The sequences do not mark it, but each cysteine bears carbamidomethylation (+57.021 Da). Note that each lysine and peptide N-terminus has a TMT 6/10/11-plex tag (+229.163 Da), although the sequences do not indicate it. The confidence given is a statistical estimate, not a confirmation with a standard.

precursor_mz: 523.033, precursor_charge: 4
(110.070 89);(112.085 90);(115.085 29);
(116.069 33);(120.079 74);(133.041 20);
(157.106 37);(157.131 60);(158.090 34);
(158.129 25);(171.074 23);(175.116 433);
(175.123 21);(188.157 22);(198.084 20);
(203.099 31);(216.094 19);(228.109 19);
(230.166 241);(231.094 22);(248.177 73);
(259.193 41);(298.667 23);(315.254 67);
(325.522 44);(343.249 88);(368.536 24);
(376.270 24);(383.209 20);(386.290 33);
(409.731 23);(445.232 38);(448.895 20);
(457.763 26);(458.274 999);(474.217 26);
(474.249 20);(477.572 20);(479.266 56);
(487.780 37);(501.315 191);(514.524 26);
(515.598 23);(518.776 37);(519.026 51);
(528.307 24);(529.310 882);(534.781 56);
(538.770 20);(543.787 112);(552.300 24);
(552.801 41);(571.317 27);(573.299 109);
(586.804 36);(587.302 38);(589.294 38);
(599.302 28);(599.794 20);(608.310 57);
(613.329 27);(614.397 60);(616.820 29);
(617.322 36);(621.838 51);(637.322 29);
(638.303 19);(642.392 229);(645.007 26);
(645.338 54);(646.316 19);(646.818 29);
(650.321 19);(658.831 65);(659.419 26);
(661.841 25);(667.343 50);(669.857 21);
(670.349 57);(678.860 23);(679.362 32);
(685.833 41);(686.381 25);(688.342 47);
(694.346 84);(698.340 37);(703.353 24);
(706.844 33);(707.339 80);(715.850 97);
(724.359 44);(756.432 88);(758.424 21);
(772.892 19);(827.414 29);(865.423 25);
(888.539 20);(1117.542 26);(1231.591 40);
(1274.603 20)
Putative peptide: IDALNTEELRTLCRR
Probability: 99%
Modified residues: only the fixed ones
Chemical formula: C84[13C]4H154N27[15N]O28S
Calculated mass: 2088.1313 Da
Intensity explained: 68%
Protein: Oxidation resistance protein 1 (Oxr1, Q4KMM3)
Residues: 656-670
Species: Mus musculus
Precursor neutral mass: 2088.103 Da
Annotated peaks: 458.274 [b2]; 529.310 [b3]; 175.116 [y1]; 230.166 [tag ion]; 642.392 [b4]; 501.315 [a3]; 543.787 [y8-17^2+]; 715.850 [y11-17^2+]; 112.085 [imm R-17]; 343.249 [b1]; 756.432 [b5]; 315.254 [a1]; 658.831 [y10-17^2+]; 614.397 [a4]; 608.310 [y9-17^2+]; 479.266 [y7-17^2+]; 519.026 [p-17^4+ 13C]; 667.343 [y10^2+]; 688.342 [y5-17]; 325.522 [y7^3+]; 724.359 [y11^2+]; 445.232 [y10^3+]; 587.302 [y4-17]; 518.776 [p-17^4+]; 157.106 [y1-18]; 487.780 [y7^2+]; 617.322 [y9^2+ 13C]; 158.090 [y1-17]; 203.099 [internal TE-28]; 616.820 [y9^2+]; 474.217 [y3-17]; 865.423 [y14-17^2+]; 552.300 [y8^2+]; 368.536 [y8^3+]; 231.094 [internal TE]; 133.041 [imm C(cam)]; 198.084 [internal NT-18]; 216.094 [internal NT]

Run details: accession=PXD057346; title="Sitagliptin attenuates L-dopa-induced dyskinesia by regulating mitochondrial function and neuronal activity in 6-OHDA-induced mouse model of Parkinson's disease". organism=Mus musculus. Sample conditions: run type: fraction series; material: striatum; mixed conditions: vehicle + L-dopa and sitagliptin + L-dopa; fraction: fraction 05. Proteins were proteolysed with trypsin. The measurements used Orbitrap Exploris 240 as the mass spectrometer and HCD for fragmentation.